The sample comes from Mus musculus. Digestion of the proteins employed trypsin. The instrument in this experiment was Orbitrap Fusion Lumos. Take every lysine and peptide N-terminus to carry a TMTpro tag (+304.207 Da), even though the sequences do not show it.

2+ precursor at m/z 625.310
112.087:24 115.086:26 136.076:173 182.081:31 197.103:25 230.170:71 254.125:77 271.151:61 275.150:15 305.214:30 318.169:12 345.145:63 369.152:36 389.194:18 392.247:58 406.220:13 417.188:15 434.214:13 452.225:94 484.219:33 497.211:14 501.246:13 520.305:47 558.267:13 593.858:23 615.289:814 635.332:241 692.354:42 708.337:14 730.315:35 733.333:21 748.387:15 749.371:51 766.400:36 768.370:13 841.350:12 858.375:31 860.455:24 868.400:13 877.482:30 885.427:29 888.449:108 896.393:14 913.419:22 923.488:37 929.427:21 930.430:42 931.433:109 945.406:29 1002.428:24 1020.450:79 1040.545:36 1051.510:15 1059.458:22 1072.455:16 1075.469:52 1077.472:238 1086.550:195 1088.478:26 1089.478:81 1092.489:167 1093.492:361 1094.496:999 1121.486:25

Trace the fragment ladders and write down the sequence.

At charge 2+, a precursor m/z of 625.310 gives a neutral mass of 1248.605 Da.

The y series is read from the C-terminus and starts from water plus a proton (19.018):
y1 182.081: +163.063 = Y
y2 345.145: +163.064 = Y
y3 501.246: +156.101 = R
y4 558.267: +57.021 = G
y5 615.289: +57.022 = G
y6 730.315: +115.026 = D
y7 858.375: +128.060 = Q
From the end of the y ladder to the whole peptide (MH+): 391.24 = S with the terminal +304.21

b series, read from the N-terminus, starting from a proton (1.007):
b1 392.247: +391.240 = S with the terminal +304.21
b2 520.305: +128.058 = Q
b3 635.332: +115.027 = D
b4 692.354: +57.022 = G
b5 749.371: +57.017 = G
Subtract the last b ion from the whole peptide (MH+, less water): 482.23 = a gap (residues unknown)

Peptide match SQDGGRYY; calc. mass 1248.606 Da.

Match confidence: 0.99
Labelled peaks: 182.081 = y1 | 345.145 = y2 | 501.246 = y3 | 558.267 = y4 | 615.289 = y5 | 730.315 = y6 | 858.375 = y7 | 392.247 = b1 | 520.305 = b2 | 635.332 = b3 | 692.354 = b4 | 749.371 = b5 | 484.219 = y3-NH3 | 841.350 = y7-NH3 | 888.449 = b6-NH3 | 1051.510 = b7-NH3 | 271.151 = GGR internal | 434.214 = GGRY internal | 112.087 = imm(R-NH3) | 136.076 = imm(Y) | 305.214 = intact tag